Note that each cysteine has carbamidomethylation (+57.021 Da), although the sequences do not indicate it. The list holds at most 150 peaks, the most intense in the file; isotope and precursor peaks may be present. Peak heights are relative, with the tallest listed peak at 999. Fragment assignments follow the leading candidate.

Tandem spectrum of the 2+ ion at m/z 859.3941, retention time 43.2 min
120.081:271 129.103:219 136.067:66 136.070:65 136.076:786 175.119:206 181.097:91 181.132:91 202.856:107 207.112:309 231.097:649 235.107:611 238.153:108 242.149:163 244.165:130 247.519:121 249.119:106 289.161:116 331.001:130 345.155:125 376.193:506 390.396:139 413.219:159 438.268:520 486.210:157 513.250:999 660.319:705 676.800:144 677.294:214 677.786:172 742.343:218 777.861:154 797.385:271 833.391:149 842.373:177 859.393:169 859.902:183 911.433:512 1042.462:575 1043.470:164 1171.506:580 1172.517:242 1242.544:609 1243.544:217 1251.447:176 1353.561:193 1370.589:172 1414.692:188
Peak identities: {"175.119": "y1", "289.161": "y2", "376.193": "y3", "513.250": "y4", "660.319": "y5", "797.385": "y6", "911.433": "y7", "1042.462": "y8", "1171.506": "y9", "1242.544": "y10", "1370.589": "y11", "742.343": "y12++", "777.861": "y13++", "235.107": "b2", "1353.561": "y11-NH3", "676.800": "y11-H2O++", "677.294": "y11-NH3++", "207.112": "a2", "859.393": "parent++", "242.149": "internal LQ", "486.210": "internal FHSN", "120.081": "imm F", "136.076": "imm Y", "859.902": "parent++ iso1", "1043.470": "y8 iso1", "1172.517": "y9 iso1", "1243.544": "y10 iso1"}
Candidate: YALQAEMNHFHSNR [0.99]
Modifications: none
Cleavages seen: 13 of 13
Precursor neutral mass: 1716.774 Da
Stretches of unproven order: none

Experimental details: Species of origin: Homo sapiens. Fragmentation was done with HCD.